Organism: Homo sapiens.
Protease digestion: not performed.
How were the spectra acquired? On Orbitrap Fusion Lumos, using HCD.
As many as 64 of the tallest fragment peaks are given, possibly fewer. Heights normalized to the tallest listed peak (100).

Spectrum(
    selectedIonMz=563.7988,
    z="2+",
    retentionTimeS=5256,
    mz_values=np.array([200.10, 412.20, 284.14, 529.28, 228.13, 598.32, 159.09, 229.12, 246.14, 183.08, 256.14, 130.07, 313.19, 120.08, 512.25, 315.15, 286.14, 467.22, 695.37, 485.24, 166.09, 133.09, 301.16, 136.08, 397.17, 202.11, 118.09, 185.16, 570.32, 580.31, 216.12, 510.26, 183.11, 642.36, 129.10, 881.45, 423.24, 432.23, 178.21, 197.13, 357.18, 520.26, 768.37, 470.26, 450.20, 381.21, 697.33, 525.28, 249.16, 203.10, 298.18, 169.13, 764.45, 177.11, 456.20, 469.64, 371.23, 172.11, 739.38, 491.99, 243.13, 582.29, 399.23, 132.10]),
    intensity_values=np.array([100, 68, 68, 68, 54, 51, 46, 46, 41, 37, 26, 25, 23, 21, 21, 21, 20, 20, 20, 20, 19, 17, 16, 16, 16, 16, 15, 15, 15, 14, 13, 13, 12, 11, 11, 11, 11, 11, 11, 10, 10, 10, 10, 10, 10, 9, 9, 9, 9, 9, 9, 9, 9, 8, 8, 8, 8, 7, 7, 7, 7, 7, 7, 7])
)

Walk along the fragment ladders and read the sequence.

Neutral mass 1125.583 Da (precursor m/z 563.7988, 2+).

Beginning at water plus a proton (19.018), read the y ions from the C-terminus:
y1 118.09: +99.07 = V
y2 246.14: +128.05 = Q
y3 432.23: +186.09 = W
y4 529.28: +97.05 = P
y5 642.36: +113.08 = L/I
MH+ exceeds the last y ion by 484.23, corresponding to a gap, left open

Stepping through the b ions from the N-terminus, beginning from a proton (1.007):
b2 200.10: +199.09 = tentatively A + Q, order unknown
b3 313.19: +113.09 = L/I
b5 485.24: +172.05 = tentatively D + G, order unknown
b6 598.32: +113.08 = L/I
b7 695.37: +97.05 = P
b8 881.45: +186.08 = W
The last b ion falls 227.13 short of MH+ minus water, which corresponds to tentatively A + R, or L/I + N, or Q + V, order unknown

These steps get as far as [199.09]L[172.05]LPWQV, leaving the gaps open. Leu and Ile weigh the same, so both are written L.

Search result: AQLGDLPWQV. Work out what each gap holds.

AQ weighs 199.096, for the gap of 199.09.
GD weighs 172.048, for the gap of 172.05.
Total: 1125.582 Da calculated, 1125.583 Da from the precursor.

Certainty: very strong
Identified fragments: 118.09: y1, 159.09: immonium W, 172.11: a2, 183.08: b2-NH3, 200.10: b2, 228.13: y2-H2O, 229.12: y2-NH3, 246.14: y2, 256.14: int PW-CO, 284.14: int PW, 286.14: int LGD, 313.19: b3, 315.15: int WQ, 399.23: int LGDL, 412.20: int PWQ, 432.23: y3, 467.22: b5-H2O, 485.24: b5, 512.25: y4-NH3, 525.28: int LPWQ, 529.28: y4, 570.32: a6, 580.31: b6-H2O, 598.32: b6, 642.36: y5, 695.37: b7, 739.38: y6-H2O, 881.45: b8